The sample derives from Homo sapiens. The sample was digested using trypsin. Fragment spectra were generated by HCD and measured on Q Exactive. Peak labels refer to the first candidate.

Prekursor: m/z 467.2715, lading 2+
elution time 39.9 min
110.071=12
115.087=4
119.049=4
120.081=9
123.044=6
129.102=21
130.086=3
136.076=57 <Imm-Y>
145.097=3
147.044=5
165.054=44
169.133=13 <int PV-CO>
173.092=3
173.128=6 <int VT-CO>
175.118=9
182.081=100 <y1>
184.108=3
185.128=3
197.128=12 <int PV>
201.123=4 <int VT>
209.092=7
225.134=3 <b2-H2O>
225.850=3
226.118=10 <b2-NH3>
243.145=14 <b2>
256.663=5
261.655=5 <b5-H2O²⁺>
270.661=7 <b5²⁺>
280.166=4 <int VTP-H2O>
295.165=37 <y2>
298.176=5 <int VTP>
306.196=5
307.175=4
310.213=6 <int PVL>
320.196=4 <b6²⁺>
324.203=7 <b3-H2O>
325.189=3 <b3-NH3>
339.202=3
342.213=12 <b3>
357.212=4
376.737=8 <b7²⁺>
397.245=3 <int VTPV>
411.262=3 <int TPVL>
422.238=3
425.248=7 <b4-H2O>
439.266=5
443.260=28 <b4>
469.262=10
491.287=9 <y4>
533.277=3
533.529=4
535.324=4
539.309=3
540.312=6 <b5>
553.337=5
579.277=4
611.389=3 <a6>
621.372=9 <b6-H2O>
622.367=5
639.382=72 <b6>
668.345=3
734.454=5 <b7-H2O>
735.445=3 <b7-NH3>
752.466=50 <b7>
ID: NKVTPVLY 99%
Formula: C44H72N10O12 | Error: -5.0 ppm | Explained intensity: 71% | Backbone bonds with an ion: 6 of 7 | Precursor neutral mass: 932.528 Da | Termini: one end was not made by the enzyme | Order not fixed by the main ion series: N1-K2